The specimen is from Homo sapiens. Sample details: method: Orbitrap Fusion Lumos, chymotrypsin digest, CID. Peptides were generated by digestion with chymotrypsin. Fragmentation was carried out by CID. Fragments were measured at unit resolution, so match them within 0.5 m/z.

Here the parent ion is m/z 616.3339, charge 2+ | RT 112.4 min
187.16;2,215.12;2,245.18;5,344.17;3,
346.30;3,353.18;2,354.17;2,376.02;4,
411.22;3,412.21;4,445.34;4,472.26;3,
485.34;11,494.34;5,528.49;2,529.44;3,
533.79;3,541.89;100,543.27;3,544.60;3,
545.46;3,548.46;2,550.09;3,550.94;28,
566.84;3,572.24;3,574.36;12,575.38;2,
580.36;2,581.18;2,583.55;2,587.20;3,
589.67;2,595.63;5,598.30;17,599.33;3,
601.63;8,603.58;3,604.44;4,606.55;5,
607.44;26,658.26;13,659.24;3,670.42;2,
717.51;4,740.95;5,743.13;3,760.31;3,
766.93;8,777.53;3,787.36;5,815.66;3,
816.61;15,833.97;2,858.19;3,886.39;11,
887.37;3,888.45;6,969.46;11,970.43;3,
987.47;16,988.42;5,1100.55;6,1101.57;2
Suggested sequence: MIVQGEEVTLL
Probability correct: 98%
Modifications: none
Chemical formula: C54H94N12O18S
Calculated mass: 1230.6530 Da
Matched intensity: 51%
Cleavages seen: 5 of 10
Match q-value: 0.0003
From protein: Collagen alpha-1(XV) chain (COL15A1, P39059)
Location: 166-176
Taxon: Homo sapiens
Order taken from the database: M1-V3, G5-E6, T9-L11
Matched peaks:
344.17: b3
346.30: y3
445.34: y4
472.26: b4
541.89: y10-H2O^2
574.36: y5
575.38: y5+i
607.44: precursor-H2O^2
658.26: b6
659.24: b6+i
760.31: y7
787.36: b7
886.39: b8
887.37: b8+i
888.45: y8
969.46: b9-H2O
987.47: b9 or y9